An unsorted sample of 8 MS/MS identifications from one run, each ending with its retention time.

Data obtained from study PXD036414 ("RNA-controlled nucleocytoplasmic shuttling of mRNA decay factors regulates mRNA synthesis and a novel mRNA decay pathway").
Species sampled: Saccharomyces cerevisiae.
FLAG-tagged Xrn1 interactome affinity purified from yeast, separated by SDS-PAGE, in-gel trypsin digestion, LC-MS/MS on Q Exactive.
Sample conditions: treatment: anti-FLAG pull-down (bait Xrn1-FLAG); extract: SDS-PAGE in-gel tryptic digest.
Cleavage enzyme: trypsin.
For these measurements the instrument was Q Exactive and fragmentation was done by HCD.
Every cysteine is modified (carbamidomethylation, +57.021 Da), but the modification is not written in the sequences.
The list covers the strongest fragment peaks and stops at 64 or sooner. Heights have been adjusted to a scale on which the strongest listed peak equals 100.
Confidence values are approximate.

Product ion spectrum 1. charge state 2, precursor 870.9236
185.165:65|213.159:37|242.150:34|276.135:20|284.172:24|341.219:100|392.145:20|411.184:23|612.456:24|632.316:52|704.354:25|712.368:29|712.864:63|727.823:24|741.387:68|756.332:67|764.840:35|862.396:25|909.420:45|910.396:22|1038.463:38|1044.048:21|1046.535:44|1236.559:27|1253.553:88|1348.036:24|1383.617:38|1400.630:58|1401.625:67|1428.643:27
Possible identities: {"VLQFSQENYGYQHK": 0.99}
Peak annotations:
185.165:65 (a2)|213.159:37 (b2)|242.150:34 (int. LQ)|276.135:20 (int. QF)|284.172:24 (y2)|341.219:100 (b3)|392.145:20 (?)|411.184:23 (?)|612.456:24 (?)|632.316:52 (y5)|704.354:25 (?)|712.368:29 (?)|712.864:63 (?)|727.823:24 (?)|741.387:68 (?)|756.332:67 (y12-NH3 2+)|764.840:35 (y12 2+)|862.396:25 (?)|909.420:45 (y7)|910.396:22 (?)|1038.463:38 (y8)|1044.048:21 (?)|1046.535:44 (?)|1236.559:27 (?)|1253.553:88 (y10)|1348.036:24 (?)|1383.617:38 (?)|1400.630:58 (y11)|1401.625:67 (y11 M+1)|1428.643:27 (?)
Elution time: 75.4 minutes

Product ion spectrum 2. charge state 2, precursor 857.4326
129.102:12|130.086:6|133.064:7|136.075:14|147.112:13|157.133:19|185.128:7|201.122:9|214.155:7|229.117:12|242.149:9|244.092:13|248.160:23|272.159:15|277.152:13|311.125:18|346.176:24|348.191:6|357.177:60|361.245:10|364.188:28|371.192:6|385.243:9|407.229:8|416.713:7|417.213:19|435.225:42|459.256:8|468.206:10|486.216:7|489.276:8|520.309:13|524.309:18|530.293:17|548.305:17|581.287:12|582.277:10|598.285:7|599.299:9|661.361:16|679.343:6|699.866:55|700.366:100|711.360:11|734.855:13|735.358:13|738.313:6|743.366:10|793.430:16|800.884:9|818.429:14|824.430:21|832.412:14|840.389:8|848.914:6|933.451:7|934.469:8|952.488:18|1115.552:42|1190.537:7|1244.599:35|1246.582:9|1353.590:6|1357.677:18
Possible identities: {"LDQLEYQYHYLTK": 0.99}
Peak annotations:
129.102:12 (y1-H2O)|130.086:6 (y1-NH3)|133.064:7 (?)|136.075:14 (Imm-Y)|147.112:13 (y1)|157.133:19 (?)|185.128:7 (?)|201.122:9 (a2)|214.155:7 (int. QL-CO)|229.117:12 (b2)|242.149:9 (int. QL)|244.092:13 (int. DQ)|248.160:23 (y2)|272.159:15 (?)|277.152:13 (int. YL)|311.125:18 (?)|346.176:24 (?)|348.191:6 (?)|357.177:60 (b3)|361.245:10 (y3)|364.188:28 (?)|371.192:6 (int. QLE)|385.243:9 (?)|407.229:8 (?)|416.713:7 (?)|417.213:19 (?)|435.225:42 (?)|459.256:8 (?)|468.206:10 (?)|486.216:7 (int. DQLE)|489.276:8 (?)|520.309:13 (?)|524.309:18 (y4)|530.293:17 (?)|548.305:17 (?)|581.287:12 (b5-H2O)|582.277:10 (b5-NH3)|598.285:7 (?)|599.299:9 (b5)|661.361:16 (y5)|679.343:6 (y10 2+)|699.866:55 (?)|700.366:100 (?)|711.360:11 (?)|734.855:13 (y11-NH3 2+)|735.358:13 (y11-NH3 2+ M+1)|738.313:6 (?)|743.366:10 (y11 2+)|793.430:16 (?)|800.884:9 (y12 2+)|818.429:14 (?)|824.430:21 (y6)|832.412:14 (?)|840.389:8 (?)|848.914:6 (p-NH3 2+)|933.451:7 (?)|934.469:8 (y7-H2O)|952.488:18 (y7)|1115.552:42 (y8)|1190.537:7 (b9)|1244.599:35 (y9)|1246.582:9 (?)|1353.590:6 (b10)|1357.677:18 (y10)
Elution time: 83.8 minutes

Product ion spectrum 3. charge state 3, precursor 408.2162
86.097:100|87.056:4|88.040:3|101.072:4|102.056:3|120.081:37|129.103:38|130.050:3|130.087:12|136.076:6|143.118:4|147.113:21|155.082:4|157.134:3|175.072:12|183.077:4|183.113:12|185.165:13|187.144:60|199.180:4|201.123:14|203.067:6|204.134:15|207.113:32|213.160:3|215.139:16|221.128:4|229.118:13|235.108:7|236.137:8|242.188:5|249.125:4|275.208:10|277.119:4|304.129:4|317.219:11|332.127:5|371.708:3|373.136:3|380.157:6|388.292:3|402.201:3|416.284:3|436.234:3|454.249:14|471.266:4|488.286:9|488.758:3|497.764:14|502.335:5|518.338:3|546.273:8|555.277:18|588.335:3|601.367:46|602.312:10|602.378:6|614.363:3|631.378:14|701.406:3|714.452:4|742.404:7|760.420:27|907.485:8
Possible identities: {"LDSFEENIKK": 0.99}
Peak annotations:
86.097:100 (Imm-L/I)|87.056:4 (Imm-N)|88.040:3 (Imm-D)|101.072:4 (?)|102.056:3 (Imm-E)|120.081:37 (Imm-F)|129.103:38 (y1-H2O)|130.050:3 (?)|130.087:12 (y1-NH3)|136.076:6 (?)|143.118:4 (?)|147.113:21 (y1)|155.082:4 (?)|157.134:3 (?)|175.072:12 (int. DS-CO)|183.077:4 (?)|183.113:12 (?)|185.165:13 (?)|187.144:60 (?)|199.180:4 (?)|201.123:14 (a2)|203.067:6 (int. DS)|204.134:15 (?)|207.113:32 (int. SF-CO)|213.160:3 (?)|215.139:16 (?)|221.128:4 (?)|229.118:13 (b2)|235.108:7 (int. SF)|236.137:8 (?)|242.188:5 (int. IK)|249.125:4 (int. FE-CO)|275.208:10 (y2)|277.119:4 (int. FE)|304.129:4 (?)|317.219:11 (?)|332.127:5 (?)|371.708:3 (y6-H2O 2+)|373.136:3 (int. EEN)|380.157:6 (?)|388.292:3 (y3)|402.201:3 (?)|416.284:3 (?)|436.234:3 (?)|454.249:14 (y7 2+)|471.266:4 (?)|488.286:9 (?)|488.758:3 (y8-H2O 2+)|497.764:14 (y8 2+)|502.335:5 (y4)|518.338:3 (?)|546.273:8 (y9-H2O 2+)|555.277:18 (y9 2+)|588.335:3 (?)|601.367:46 (?)|602.312:10 (?)|602.378:6 (?)|614.363:3 (?)|631.378:14 (y5)|701.406:3 (?)|714.452:4 (?)|742.404:7 (y6-H2O)|760.420:27 (y6)|907.485:8 (y7)
Elution time: 66.1 minutes

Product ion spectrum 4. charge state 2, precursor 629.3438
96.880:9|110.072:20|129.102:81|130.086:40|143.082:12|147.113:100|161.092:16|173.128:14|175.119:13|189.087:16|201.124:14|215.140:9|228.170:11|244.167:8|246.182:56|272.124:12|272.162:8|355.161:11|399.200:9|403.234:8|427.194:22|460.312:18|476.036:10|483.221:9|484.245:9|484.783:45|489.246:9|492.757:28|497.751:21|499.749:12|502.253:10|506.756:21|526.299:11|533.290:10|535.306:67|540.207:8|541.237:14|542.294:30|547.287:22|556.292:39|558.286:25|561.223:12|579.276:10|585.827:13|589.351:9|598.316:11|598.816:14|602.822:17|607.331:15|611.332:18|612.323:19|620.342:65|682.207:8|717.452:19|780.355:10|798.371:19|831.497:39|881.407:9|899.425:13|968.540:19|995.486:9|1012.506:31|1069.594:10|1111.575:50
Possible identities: {"STTHNKETLVK": 0.99}
Peak annotations:
96.880:9 (?)|110.072:20 (Imm-H)|129.102:81 (y1-H2O)|130.086:40 (y1-NH3)|143.082:12 (?)|147.113:100 (y1)|161.092:16 (a2)|173.128:14 (?)|175.119:13 (?)|189.087:16 (b2)|201.124:14 (?)|215.140:9 (int. TL)|228.170:11 (y2-H2O)|244.167:8 (?)|246.182:56 (y2)|272.124:12 (b3-H2O)|272.162:8 (?)|355.161:11 (?)|399.200:9 (a4)|403.234:8 (?)|427.194:22 (b4)|460.312:18 (y4)|476.036:10 (?)|483.221:9 (?)|484.245:9 (?)|484.783:45 (y8 2+)|489.246:9 (?)|492.757:28 (?)|497.751:21 (b9-H2O 2+)|499.749:12 (?)|502.253:10 (?)|506.756:21 (b9 2+)|526.299:11 (y9-H2O 2+)|533.290:10 (?)|535.306:67 (y9 2+)|540.207:8 (?)|541.237:14 (b5)|542.294:30 (?)|547.287:22 (b10-H2O 2+)|556.292:39 (b10 2+)|558.286:25 (?)|561.223:12 (?)|579.276:10 (?)|585.827:13 (y10 2+)|589.351:9 (y5)|598.316:11 (?)|598.816:14 (?)|602.822:17 (?)|607.331:15 (?)|611.332:18 (?)|612.323:19 (?)|620.342:65 (p-H2O 2+)|682.207:8 (?)|717.452:19 (y6)|780.355:10 (b7-H2O)|798.371:19 (b7)|831.497:39 (y7)|881.407:9 (b8-H2O)|899.425:13 (b8)|968.540:19 (y8)|995.486:9 (b9-NH3)|1012.506:31 (b9)|1069.594:10 (y9)|1111.575:50 (b10)
Elution time: 44.6 minutes

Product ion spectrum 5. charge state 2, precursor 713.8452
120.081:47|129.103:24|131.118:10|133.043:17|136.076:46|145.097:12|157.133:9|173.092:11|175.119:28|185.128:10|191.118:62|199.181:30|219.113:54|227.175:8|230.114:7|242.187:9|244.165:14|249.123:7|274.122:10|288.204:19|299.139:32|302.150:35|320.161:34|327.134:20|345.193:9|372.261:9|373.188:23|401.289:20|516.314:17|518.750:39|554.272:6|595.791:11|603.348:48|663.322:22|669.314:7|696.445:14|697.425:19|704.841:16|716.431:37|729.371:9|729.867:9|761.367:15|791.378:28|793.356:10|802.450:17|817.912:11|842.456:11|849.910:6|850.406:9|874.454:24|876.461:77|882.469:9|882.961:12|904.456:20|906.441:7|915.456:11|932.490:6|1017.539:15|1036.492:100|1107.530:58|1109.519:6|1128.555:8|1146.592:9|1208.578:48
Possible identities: {"AFTACCLSDILR": 0.99}
Peak annotations:
120.081:47 (Imm-F)|129.103:24 (?)|131.118:10 (?)|133.043:17 (Imm-C(cam))|136.076:46 (?)|145.097:12 (int. TA-CO)|157.133:9 (?)|173.092:11 (int. TA)|175.119:28 (y1)|185.128:10 (?)|191.118:62 (a2)|199.181:30 (int. IL-CO)|219.113:54 (b2)|227.175:8 (int. IL)|230.114:7 (?)|242.187:9 (?)|244.165:14 (?)|249.123:7 (int. FT)|274.122:10 (int. CL)|288.204:19 (y2)|299.139:32 (?)|302.150:35 (b3-H2O)|320.161:34 (b3)|327.134:20 (?)|345.193:9 (?)|372.261:9 (?)|373.188:23 (b4-H2O)|401.289:20 (y3)|516.314:17 (y4)|518.750:39 (y8 2+)|554.272:6 (y9 2+)|595.791:11 (y10-H2O 2+)|603.348:48 (y5)|663.322:22 (?)|669.314:7 (?)|696.445:14 (?)|697.425:19 (?)|704.841:16 (p-H2O 2+)|716.431:37 (y6)|729.371:9 (?)|729.867:9 (?)|761.367:15 (?)|791.378:28 (?)|793.356:10 (?)|802.450:17 (?)|817.912:11 (?)|842.456:11 (?)|849.910:6 (?)|850.406:9 (?)|874.454:24 (?)|876.461:77 (y7)|882.469:9 (?)|882.961:12 (?)|904.456:20 (?)|906.441:7 (?)|915.456:11 (?)|932.490:6 (?)|1017.539:15 (?)|1036.492:100 (y8)|1107.530:58 (y9)|1109.519:6 (?)|1128.555:8 (?)|1146.592:9 (?)|1208.578:48 (y10)
Elution time: 100.2 minutes

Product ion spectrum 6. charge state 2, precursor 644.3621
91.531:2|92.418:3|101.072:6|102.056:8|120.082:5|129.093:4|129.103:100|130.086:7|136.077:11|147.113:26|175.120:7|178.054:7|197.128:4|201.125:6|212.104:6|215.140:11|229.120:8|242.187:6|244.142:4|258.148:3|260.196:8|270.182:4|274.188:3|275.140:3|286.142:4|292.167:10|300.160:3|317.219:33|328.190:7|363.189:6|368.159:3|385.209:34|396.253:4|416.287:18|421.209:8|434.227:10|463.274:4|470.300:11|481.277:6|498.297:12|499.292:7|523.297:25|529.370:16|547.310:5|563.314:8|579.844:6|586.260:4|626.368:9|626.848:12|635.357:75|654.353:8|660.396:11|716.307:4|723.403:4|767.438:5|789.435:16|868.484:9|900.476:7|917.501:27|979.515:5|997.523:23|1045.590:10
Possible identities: {"ELKQELLASEK": 0.99}
Peak annotations:
91.531:2 (?)|92.418:3 (?)|101.072:6 (Imm-Q)|102.056:8 (a1)|120.082:5 (?)|129.093:4 (?)|129.103:100 (y1-H2O)|130.086:7 (y1-NH3)|136.077:11 (?)|147.113:26 (y1)|175.120:7 (?)|178.054:7 (?)|197.128:4 (?)|201.125:6 (?)|212.104:6 (?)|215.140:11 (a2)|229.120:8 (?)|242.187:6 (?)|244.142:4 (?)|258.148:3 (y2-H2O)|260.196:8 (?)|270.182:4 (?)|274.188:3 (?)|275.140:3 (?)|286.142:4 (?)|292.167:10 (?)|300.160:3 (?)|317.219:33 (?)|328.190:7 (?)|363.189:6 (y3)|368.159:3 (?)|385.209:34 (?)|396.253:4 (?)|416.287:18 (?)|421.209:8 (?)|434.227:10 (y4)|463.274:4 (b8 2+)|470.300:11 (?)|481.277:6 (b4-H2O)|498.297:12 (?)|499.292:7 (b4)|523.297:25 (y9 2+)|529.370:16 (?)|547.310:5 (y5)|563.314:8 (?)|579.844:6 (y10 2+)|586.260:4 (?)|626.368:9 (?)|626.848:12 (?)|635.357:75 (p-H2O 2+)|654.353:8 (?)|660.396:11 (y6)|716.307:4 (?)|723.403:4 (b6-H2O)|767.438:5 (?)|789.435:16 (y7)|868.484:9 (?)|900.476:7 (y8-NH3)|917.501:27 (y8)|979.515:5 (?)|997.523:23 (?)|1045.590:10 (y9)
Likely interfering peptide: YKETLYSGISK, 2+, precursor 644.84. Ions: 292.167 is b2 | 421.209 is b3 | 654.353 is y6 | 767.438 is y7 | 868.484 is y8 | 997.523 is y9
Elution time: 67.8 minutes

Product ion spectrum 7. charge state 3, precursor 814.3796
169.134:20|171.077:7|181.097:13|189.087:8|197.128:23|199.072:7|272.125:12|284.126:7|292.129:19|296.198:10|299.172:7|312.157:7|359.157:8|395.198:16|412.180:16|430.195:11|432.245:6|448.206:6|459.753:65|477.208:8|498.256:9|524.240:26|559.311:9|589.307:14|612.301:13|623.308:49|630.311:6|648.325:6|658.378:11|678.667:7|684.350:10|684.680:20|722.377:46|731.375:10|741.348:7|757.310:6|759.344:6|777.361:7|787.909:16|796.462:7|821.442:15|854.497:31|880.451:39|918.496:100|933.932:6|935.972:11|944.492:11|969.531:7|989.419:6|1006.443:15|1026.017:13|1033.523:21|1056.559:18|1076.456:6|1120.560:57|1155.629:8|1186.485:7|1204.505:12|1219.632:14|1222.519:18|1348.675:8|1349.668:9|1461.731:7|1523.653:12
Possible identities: {"STTSASLENDSEVSDPVVVETM(+15.99)K": 0.99}
Peak annotations:
169.134:20 (int. PV-CO)|171.077:7 (b2-H2O)|181.097:13 (?)|189.087:8 (b2)|197.128:23 (int. PV)|199.072:7 (?)|272.125:12 (b3-H2O)|284.126:7 (?)|292.129:19 (?)|296.198:10 (int. PVV)|299.172:7 (?)|312.157:7 (y5 2+)|359.157:8 (b4-H2O)|395.198:16 (y3)|412.180:16 (?)|430.195:11 (b5-H2O)|432.245:6 (?)|448.206:6 (b5)|459.753:65 (y8 2+)|477.208:8 (?)|498.256:9 (?)|524.240:26 (y4)|559.311:9 (y5-CH4SO)|589.307:14 (?)|612.301:13 (?)|623.308:49 (y5)|630.311:6 (b7-H2O)|648.325:6 (b7)|658.378:11 (y6-CH4SO)|678.667:7 (?)|684.350:10 (?)|684.680:20 (?)|722.377:46 (y6)|731.375:10 (?)|741.348:7 (?)|757.310:6 (?)|759.344:6 (b8-H2O)|777.361:7 (b8)|787.909:16 (?)|796.462:7 (?)|821.442:15 (y7)|854.497:31 (y8-CH4SO)|880.451:39 (?)|918.496:100 (y8)|933.932:6 (?)|935.972:11 (?)|944.492:11 (?)|969.531:7 (y9-CH4SO)|989.419:6 (b10-NH3)|1006.443:15 (b10)|1026.017:13 (?)|1033.523:21 (y9)|1056.559:18 (y10-CH4SO)|1076.456:6 (b11-NH3)|1120.560:57 (y10)|1155.629:8 (y11-CH4SO)|1186.485:7 (?)|1204.505:12 (b12-H2O)|1219.632:14 (y11)|1222.519:18 (b12)|1348.675:8 (y12)|1349.668:9 (y12 M+1)|1461.731:7 (?)|1523.653:12 (b15)
Elution time: 78.7 minutes

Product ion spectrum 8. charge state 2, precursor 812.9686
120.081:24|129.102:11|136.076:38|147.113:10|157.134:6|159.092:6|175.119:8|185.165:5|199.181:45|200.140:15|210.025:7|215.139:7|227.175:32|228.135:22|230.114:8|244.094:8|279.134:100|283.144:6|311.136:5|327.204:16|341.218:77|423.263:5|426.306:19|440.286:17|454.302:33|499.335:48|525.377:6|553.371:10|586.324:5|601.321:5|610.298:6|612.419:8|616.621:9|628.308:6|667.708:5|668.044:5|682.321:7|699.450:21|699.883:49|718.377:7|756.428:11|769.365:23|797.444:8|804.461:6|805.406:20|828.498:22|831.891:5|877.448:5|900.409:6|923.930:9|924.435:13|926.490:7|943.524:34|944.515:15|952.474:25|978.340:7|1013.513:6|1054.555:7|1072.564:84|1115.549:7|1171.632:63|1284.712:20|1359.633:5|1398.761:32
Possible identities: {"LINLVEDESLPVRK": 0.99}
Peak annotations:
120.081:24 (?)|129.102:11 (y1-H2O)|136.076:38 (?)|147.113:10 (y1)|157.134:6 (?)|159.092:6 (?)|175.119:8 (?)|185.165:5 (?)|199.181:45 (a2)|200.140:15 (int. IN-CO)|210.025:7 (?)|215.139:7 (?)|227.175:32 (b2)|228.135:22 (int. IN)|230.114:8 (?)|244.094:8 (?)|279.134:100 (?)|283.144:6 (?)|311.136:5 (?)|327.204:16 (int. NLV)|341.218:77 (b3)|423.263:5 (?)|426.306:19 (a4)|440.286:17 (int. INLV)|454.302:33 (b4)|499.335:48 (y4)|525.377:6 (a5)|553.371:10 (b5)|586.324:5 (y10 2+)|601.321:5 (?)|610.298:6 (?)|612.419:8 (y5)|616.621:9 (?)|628.308:6 (?)|667.708:5 (?)|668.044:5 (?)|682.321:7 (?)|699.450:21 (y6)|699.883:49 (y12 2+)|718.377:7 (?)|756.428:11 (y13 2+)|769.365:23 (?)|797.444:8 (b7)|804.461:6 (p-NH3 2+)|805.406:20 (?)|828.498:22 (y7)|831.891:5 (?)|877.448:5 (?)|900.409:6 (?)|923.930:9 (?)|924.435:13 (?)|926.490:7 (b8)|943.524:34 (y8)|944.515:15 (?)|952.474:25 (?)|978.340:7 (?)|1013.513:6 (b9)|1054.555:7 (y9-H2O)|1072.564:84 (y9)|1115.549:7 (?)|1171.632:63 (y10)|1284.712:20 (y11)|1359.633:5 (?)|1398.761:32 (y12)
Elution time: 86.8 minutes